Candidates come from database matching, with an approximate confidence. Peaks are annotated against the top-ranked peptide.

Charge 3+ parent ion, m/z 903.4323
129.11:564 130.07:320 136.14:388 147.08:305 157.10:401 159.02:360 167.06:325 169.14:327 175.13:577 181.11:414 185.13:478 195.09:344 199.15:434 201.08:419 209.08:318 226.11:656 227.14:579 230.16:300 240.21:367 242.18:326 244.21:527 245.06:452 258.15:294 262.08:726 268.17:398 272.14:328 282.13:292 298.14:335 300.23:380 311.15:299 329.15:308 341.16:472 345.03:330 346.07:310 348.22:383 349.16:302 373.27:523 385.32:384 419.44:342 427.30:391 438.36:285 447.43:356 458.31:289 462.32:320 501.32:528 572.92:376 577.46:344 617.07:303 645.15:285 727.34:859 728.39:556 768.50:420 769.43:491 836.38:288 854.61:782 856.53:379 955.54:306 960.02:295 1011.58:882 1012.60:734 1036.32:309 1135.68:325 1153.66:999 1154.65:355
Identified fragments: no ion series assigned
Best hit: none found

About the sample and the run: The sample originates from Mus musculus. Data acquired on Orbitrap Fusion Lumos. MS2 resolution: low (0.5 m/z tolerance).